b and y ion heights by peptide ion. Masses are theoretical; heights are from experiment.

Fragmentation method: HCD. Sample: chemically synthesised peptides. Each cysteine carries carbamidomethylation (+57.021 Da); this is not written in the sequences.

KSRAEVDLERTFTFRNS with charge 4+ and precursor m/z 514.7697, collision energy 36
106.050  0.22 y1;
220.093  0.02 y2;
286.661  0.02 b5^2;
336.195  0.02 b6^2;
376.194  0.02 y3;
386.193  0.01 y6^2;
393.709  0.04 b7^2;
395.551  0.01 b10^3;
424.223  0.01 y10^3;
450.251  0.01 b8^2;
478.256  0.02 b12^3;
514.767  0.43 y8^2;
514.772  0.43 b9^2;
523.262  0.05 y4;
572.315  0.05 b5;
579.289  0.14 y9^2;
592.823  0.02 b10^2;
614.315  0.12 y15^3;
624.310  0.08 y5;
635.831  0.29 y10^2;
643.326  1.00 y16^3;
693.344  0.27 y11^2;
742.878  0.07 y12^2;
767.405  0.03 b13^2;
771.378  0.02 y6;
842.918  0.02 y14^2;
872.426  0.02 y7

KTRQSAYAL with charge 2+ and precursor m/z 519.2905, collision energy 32
132.102  0.56 y1;
203.139  0.62 y2;
301.174  0.02 b5^2;
336.693  0.34 b6^2;
366.202  0.05 y3;
386.251  0.06 b3;
418.225  0.91 b7^2;
453.743  1.00 b8^2;
514.310  0.05 b4;
601.342  0.11 b5;
672.379  0.74 b6;
808.431  0.23 y7;
835.442  0.95 b7;
906.479  0.51 b8;
909.479  0.27 y8

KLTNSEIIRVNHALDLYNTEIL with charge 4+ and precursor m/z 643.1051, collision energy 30
132.102  1.00 y1;
242.186  0.11 b2;
245.186  0.66 y2;
469.269  0.11 b12^3;
492.948  0.12 b13^3;
544.309  0.12 b5;
568.985  0.44 b15^3;
606.679  0.50 b16^3;
661.034  0.41 b17^3;
699.048  0.72 b18^3;
732.731  0.41 b19^3;
738.918  0.15 b13^2;
775.745  0.12 b20^3;
795.460  0.10 b14^2;
814.439  0.11 y21^3;
852.973  0.32 b15^2;
909.515  0.40 b16^2;
991.047  0.47 b17^2;
1048.068  0.18 b18^2;
1098.592  0.11 b19^2

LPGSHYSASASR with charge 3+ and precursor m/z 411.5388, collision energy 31
175.119  0.09 y1;
211.144  0.02 b2;
246.632  0.01 b5^2;
262.151  0.03 y2;
328.164  0.01 b6^2;
333.188  0.07 y3;
371.180  0.02 y7^2;
371.680  0.02 b7^2;
420.220  0.23 y4;
439.709  0.24 y8^2;
483.225  0.10 y9^2;
491.257  0.27 y5;
492.257  0.09 b5;
511.736  0.33 y10^2;
560.263  1.00 y11^2;
578.289  0.65 y6;
741.353  0.40 y7;
742.352  0.12 b7;
878.411  0.04 y8;
965.444  0.02 y9;
1022.465  0.04 y10

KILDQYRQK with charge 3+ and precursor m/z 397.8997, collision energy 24
147.113  0.03 y1;
242.186  0.02 b2;
275.171  0.01 y2;
297.672  0.01 y4^2;
355.270  0.01 b3;
361.701  0.18 y5^2;
381.213  0.01 b6^2;
419.214  0.11 y6^2;
431.272  0.04 y3;
459.264  0.02 b7^2;
470.297  0.08 b4;
475.756  0.79 y7^2;
523.293  0.05 b8^2;
532.298  1.00 y8^2;
594.336  0.06 y4;
598.356  0.01 b5;
722.394  0.03 y5;
837.421  0.10 y6;
950.505  0.02 y7

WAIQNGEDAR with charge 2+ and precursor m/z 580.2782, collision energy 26
175.119  0.10 y1;
246.156  0.40 y2;
258.124  1.00 b2;
371.208  0.25 b3;
451.720  0.37 y8^2;
547.247  0.31 y5;
661.290  0.67 y6;
789.349  0.93 y7;
902.433  0.97 y8;
914.400  0.10 b8;
973.470  0.36 y9

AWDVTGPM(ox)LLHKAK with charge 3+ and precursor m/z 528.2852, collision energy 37
147.113  0.52 y1;
218.150  0.56 y2;
242.156  0.03 y4^2;
258.124  1.00 b2;
346.245  0.41 y3;
373.151  0.56 b3;
428.757  0.04 y7^2;
477.284  0.63 y8^2;
483.304  0.66 y4;
505.794  0.61 y9^2;
556.318  0.62 y10^2;
596.388  0.39 y5;
605.852  0.10 y11^2;
663.366  0.11 y12^2;
709.472  0.33 y6;
856.507  0.10 y7;
953.560  0.19 y8;
1010.582  0.25 y9;
1111.629  0.16 y10

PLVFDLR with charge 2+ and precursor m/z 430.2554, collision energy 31
175.119  0.09 y1;
211.144  0.49 b2;
288.203  1.00 y2;
310.213  0.08 b3;
403.230  0.05 y3;
457.281  0.01 b4;
550.298  0.29 y4;
572.308  0.05 b5;
649.367  0.91 y5;
762.451  0.53 y6

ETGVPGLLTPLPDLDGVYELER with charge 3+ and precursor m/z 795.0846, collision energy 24
175.119  0.14 y1;
231.098  0.39 b2;
288.119  0.60 b3;
387.187  0.80 b4;
417.246  0.21 y3;
546.288  0.21 y4;
653.320  0.94 y11^2;
709.352  1.00 y5;
865.441  0.59 y7;
865.454  0.59 y15^2;
980.468  0.51 y8;
999.033  0.12 y18^2;
1093.552  0.24 y9;
1305.632  0.52 y11

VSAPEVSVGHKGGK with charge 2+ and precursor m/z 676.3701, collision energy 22
147.113  0.03 y1;
204.134  0.03 y2;
261.156  0.10 y3;
389.251  0.03 y4;
547.801  1.00 y11^2;
583.320  0.48 y12^2;
583.331  0.48 y6;
626.836  0.17 y13^2;
682.399  0.05 y7;
769.432  0.17 y8;
868.500  0.05 y9;
1091.584  0.05 b11;
1094.595  0.18 y11

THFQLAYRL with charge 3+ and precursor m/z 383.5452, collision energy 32
132.102  0.05 y1;
239.114  0.81 b2;
288.203  0.11 y2;
386.182  0.65 b3;
451.266  0.95 y3;
514.241  0.44 b4;
522.303  1.00 y4;
627.325  0.07 b5;
635.388  0.10 y5

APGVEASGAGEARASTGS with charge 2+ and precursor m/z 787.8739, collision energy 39
106.050  0.02 y1;
163.071  0.03 y2;
169.097  0.48 b2;
226.119  1.00 b3;
325.187  0.27 b4;
422.188  0.03 y5;
454.230  0.24 b5;
561.263  0.08 y13^2;
578.289  0.10 y6;
649.326  0.58 y7;
752.355  0.08 y17^2;
778.369  0.06 y8;
835.390  0.34 y9;
906.428  0.19 y10;
963.449  0.62 y11;
1050.481  0.94 y12;
1121.518  0.90 y13;
1250.561  0.85 y14;
1349.629  0.11 y15;
1406.651  0.35 y16